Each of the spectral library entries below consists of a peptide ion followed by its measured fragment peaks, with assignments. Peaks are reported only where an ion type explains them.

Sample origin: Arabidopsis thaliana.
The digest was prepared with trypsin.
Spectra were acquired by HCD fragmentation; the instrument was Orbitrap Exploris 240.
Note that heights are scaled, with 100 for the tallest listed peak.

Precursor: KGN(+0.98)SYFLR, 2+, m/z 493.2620
120.081; 19 F immonium / 136.076; 52 Y immonium / 158.093; 9 y1-NH3 / 169.098; 8 b2-NH3 / 175.120; 50 y1 /
186.124; 11 b2 / 284.123; 6 b3-NH3 / 301.151; 29 b3 / 484.748; 20 prec-NH3(2+) / 598.340; 7 y4 /
685.369; 69 y5 / 800.398; 31 y6 / 839.410; 5 y7-H2O / 857.419; 100 y7
Assignment confidence: confident

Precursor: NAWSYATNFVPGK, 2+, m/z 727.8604
120.081; 69 F immonium / 129.103; 20 y1-H2O / 130.087; 7 y1-NH3 / 136.076; 100 Y immonium / 147.113; 16 y1 /
158.093; 24 a2 / 159.092; 61 W immonium / 186.088; 17 b2 / 204.135; 13 y2 / 301.188; 78 y3 /
372.168; 15 b3 / 833.448; 9 y8 / 996.515; 10 y9 / 1083.555; 14 y10
Assignment confidence: confident

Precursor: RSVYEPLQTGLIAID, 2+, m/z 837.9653
136.076; 40 Y immonium / 143.118; 24 int GL-CO / 157.134; 46 int IA-CO / 171.114; 9 int GL / 183.150; 14 int PL-CO /
185.129; 33 int IA / 211.145; 8 int PL / 247.130; 31 y2 / 272.161; 9 int TGL / 293.115; 7 int YE /
318.167; 7 y3 / 339.204; 13 int PLQ / 487.260; 22 b8(2+) / 506.276; 11 b4 / 528.778; 26 b9-H2O(2+) /
537.785; 12 b9(2+) / 557.290; 100 b10-H2O(2+) / 566.295; 34 b10(2+) / 613.837; 9 b11-H2O(2+) / 622.837; 31 b11(2+) /
635.317; 50 b5 / 679.387; 11 b12(2+) / 845.458; 28 b7 / 945.519; 8 a8 / 973.514; 39 b8 /
1074.570; 14 b9 / 1131.584; 78 b10 / 1216.676; 18 a11 / 1244.670; 94 b11 / 1329.750; 15 a12 /
1357.746; 29 b12 / 1428.791; 38 b13
Assignment confidence: confident